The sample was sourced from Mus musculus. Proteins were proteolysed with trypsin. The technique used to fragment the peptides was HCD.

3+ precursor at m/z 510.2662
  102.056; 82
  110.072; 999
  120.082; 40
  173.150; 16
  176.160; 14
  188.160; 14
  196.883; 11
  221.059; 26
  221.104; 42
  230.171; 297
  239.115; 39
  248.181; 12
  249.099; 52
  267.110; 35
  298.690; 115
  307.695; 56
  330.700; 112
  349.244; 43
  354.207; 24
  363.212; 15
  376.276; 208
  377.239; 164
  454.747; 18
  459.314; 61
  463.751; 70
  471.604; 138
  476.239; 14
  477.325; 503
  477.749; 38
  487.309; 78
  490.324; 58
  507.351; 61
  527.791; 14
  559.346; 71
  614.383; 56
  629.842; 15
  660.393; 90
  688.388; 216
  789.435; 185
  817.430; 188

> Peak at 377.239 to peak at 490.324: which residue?
The gap comes to 113.085. The residue that fits is leucine or isoleucine (L/I), residue mass 113.084.

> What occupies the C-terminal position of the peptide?
K = lysine.

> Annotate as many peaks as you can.
376.28	y1 +K(+229.16)
477.33	y2 +T
614.38	y3 +H
307.70	y3(2+)
377.24	b1 +(+229.16)-F
490.32	b2 +L
459.31	y2-H2O
298.69	y3-H2O(2+)
363.21	y4-H2O(2+)
527.79	y7-H3PO4(2+)
559.35	b3-H3PO4
688.39	b4-H3PO4
817.43	b5-H3PO4
477.75	b6-H3PO4(2+)
349.24	a1
221.10	internal HT-H2O
239.12	internal HT
249.10	internal EH-H2O
267.11	internal EH
102.06	E immonium
110.07	H immonium
120.08	F immonium
230.17	whole tag

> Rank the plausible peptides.
  (+229.16)-FLS(+79.97)EEHTK(+229.16) [0.99]